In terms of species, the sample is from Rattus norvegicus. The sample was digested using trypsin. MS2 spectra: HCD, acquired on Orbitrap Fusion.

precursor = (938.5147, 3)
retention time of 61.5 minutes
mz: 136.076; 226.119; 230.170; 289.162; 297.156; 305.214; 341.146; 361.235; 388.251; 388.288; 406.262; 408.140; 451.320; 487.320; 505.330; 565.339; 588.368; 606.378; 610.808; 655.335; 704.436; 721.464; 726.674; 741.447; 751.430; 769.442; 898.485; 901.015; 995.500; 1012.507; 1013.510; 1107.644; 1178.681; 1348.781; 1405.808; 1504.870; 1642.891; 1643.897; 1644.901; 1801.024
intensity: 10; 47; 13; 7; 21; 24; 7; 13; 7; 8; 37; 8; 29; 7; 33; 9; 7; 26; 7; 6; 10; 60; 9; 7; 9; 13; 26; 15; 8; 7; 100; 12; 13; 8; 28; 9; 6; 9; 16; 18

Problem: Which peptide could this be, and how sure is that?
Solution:
1. [+304.2071]-TVTYEDPQAVGGLASALDNRK[+304.2071] (confident)

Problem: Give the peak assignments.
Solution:
* 1013.510 = b6
* 721.464 = y3
* 226.119 = internal-PQ
* 406.262 = b1
* 505.330 = b2
* 451.320 = y1
* 1405.808 = y11
* 606.378 = b3
* 898.485 = b5
* 305.214 = intact tag
* 297.156 = internal-PQA
* 1801.024 = y15
* 901.015 = y15(2+)
* 1178.681 = y8
* 769.442 = b4
* 361.235 = y3(2+)
* 1107.644 = y7
* 136.076 = Imm-Y
* 704.436 = y3-NH3
* 751.430 = b4-H2O
* 1504.870 = y12
* 408.140 = internal-YED
* 1348.781 = y10
* 995.500 = b6-H2O
* 741.447 = a4
* 341.146 = internal-DPQ
* 588.368 = b3-H2O
* 487.320 = b2-H2O

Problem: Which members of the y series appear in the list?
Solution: y1, y3, y7, y8, y10, y11, y12 and y15.

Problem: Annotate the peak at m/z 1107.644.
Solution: m/z: 1107.644 | Ion: y7 | Description: the last 7 residues (SALDNRK), charge 1+

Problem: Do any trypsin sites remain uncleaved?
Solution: The peptide has 1, after R20.